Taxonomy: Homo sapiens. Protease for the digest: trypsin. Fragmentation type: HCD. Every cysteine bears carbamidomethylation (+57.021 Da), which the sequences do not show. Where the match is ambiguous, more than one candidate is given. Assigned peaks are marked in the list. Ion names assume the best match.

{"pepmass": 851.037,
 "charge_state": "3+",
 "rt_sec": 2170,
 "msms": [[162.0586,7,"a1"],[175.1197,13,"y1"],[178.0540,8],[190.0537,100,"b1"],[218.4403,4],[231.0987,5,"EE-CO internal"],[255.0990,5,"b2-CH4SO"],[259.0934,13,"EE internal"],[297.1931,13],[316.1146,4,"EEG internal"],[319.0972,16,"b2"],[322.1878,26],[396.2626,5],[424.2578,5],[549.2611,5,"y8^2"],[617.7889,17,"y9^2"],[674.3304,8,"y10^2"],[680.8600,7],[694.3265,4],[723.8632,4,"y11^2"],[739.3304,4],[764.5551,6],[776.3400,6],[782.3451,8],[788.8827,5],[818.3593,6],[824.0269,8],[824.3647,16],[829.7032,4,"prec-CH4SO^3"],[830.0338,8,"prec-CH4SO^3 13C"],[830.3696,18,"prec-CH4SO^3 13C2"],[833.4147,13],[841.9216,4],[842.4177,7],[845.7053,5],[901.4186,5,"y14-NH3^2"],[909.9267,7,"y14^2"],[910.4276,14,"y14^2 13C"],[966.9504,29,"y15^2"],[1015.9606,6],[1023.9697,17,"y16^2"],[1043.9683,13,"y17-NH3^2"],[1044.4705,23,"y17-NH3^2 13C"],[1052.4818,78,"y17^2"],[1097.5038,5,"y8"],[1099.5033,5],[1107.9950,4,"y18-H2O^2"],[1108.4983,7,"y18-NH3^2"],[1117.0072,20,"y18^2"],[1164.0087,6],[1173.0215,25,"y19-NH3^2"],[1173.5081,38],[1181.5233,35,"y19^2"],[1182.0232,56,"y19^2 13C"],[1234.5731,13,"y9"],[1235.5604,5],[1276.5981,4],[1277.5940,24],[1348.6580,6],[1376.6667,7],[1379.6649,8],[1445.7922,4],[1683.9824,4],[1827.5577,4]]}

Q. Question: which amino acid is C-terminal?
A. Arginine, symbol R.

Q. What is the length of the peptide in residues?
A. 20 amino acid residues.

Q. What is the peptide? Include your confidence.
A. (+42.01)-M(+15.99)EEGNNNEEVIHLNNFHCHR (0.99)

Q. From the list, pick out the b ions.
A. b1 and b2.